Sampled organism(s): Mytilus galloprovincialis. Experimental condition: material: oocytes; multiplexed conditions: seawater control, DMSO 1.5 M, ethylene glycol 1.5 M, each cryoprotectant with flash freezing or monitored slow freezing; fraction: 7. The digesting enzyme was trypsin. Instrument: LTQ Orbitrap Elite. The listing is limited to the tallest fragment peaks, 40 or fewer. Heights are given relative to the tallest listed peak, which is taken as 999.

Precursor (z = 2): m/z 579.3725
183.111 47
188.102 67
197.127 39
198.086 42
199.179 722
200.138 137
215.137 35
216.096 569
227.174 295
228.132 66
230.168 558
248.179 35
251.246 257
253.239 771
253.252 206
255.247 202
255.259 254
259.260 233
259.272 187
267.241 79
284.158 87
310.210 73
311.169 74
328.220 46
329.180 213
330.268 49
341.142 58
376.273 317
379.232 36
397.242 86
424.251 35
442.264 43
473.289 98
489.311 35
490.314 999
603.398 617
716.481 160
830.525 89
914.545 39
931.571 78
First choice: LITNLINK(+229.16), 99%
Mods: a TMT 6/10/11-plex tag on K8
Formula: C50[13C]4H97N12[15N]O14
Theoretical neutral mass: 1156.7382 Da
Error: -6.7 ppm
Share of listed intensity explained: 67%
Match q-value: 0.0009
Protein: Vitellogenin domain-containing protein (MGAL_10B076141, A0A8B6HLJ4)
Position in protein: 393-400
Taxon: Mytilus galloprovincialis
Order not shown by the fragments: none
Ion assignments:
183.111 47 unknown
188.102 67 internal TN-28
197.127 39 internal IT-18
198.086 42 internal TN-18
199.179 722 a2
200.138 137 internal NL-28
215.137 35 internal IT
216.096 569 internal TN
227.174 295 b2
228.132 66 internal NL
230.168 558 cleaved tag
248.179 35 unknown
251.246 257 unknown
253.239 771 unknown
253.252 206 unknown
255.247 202 unknown
255.259 254 unknown
259.260 233 unknown
259.272 187 unknown
267.241 79 unknown
284.158 87 unknown
310.210 73 b3-18
311.169 74 internal ITN-18
328.220 46 b3
329.180 213 internal ITN
330.268 49 unknown
341.142 58 unknown
376.273 317 y1
379.232 36 unknown
397.242 86 unknown
424.251 35 b4-18
442.264 43 b4
473.289 98 y2-17
489.311 35 unknown
490.314 999 y2
603.398 617 y3
716.481 160 y4
830.525 89 y5
914.545 39 y6-17
931.571 78 y6